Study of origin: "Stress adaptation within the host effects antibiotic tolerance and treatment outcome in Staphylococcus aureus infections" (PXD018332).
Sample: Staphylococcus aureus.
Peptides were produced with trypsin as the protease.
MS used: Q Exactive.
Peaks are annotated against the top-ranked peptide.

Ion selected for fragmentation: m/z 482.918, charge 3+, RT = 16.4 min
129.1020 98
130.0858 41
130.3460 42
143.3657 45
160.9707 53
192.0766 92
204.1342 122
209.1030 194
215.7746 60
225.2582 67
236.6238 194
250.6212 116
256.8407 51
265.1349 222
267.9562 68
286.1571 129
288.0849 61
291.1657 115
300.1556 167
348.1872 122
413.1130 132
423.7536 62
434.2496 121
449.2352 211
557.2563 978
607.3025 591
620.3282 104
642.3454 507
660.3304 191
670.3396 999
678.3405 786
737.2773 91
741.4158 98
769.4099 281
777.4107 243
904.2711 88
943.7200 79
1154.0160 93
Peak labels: {"y2 +GK": 204.1342, "y3 +S": 291.1657, "y4 +G": 348.1872, "y5 +T": 449.2352, "y7 +GT": 607.3025, "y8 +A": 678.3405, "y9 +V": 777.4107, "b2 +AH": 209.1030, "b5++ +GPH": 250.6212, "b6 +G": 557.2563, "b7 +L": 670.3396, "b8 +V": 769.4099, "y1-H2O": 129.1020, "y1-NH3": 130.0858, "y8-H2O": 660.3304, "a7": 642.3454, "a8": 741.4158}
Candidates, best first:
* AHGPHGLVAGTTGSGK (0.99)
Formula: C61H99N21O20
Theoretical neutral mass: 1445.7375 Da
Intensity explained: 74%
Backbone bonds with an ion: 10 of 15
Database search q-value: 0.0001
From protein: Type VII secretion system protein EssC (essC, Q932J9)
Observed mass: 1445.732 Da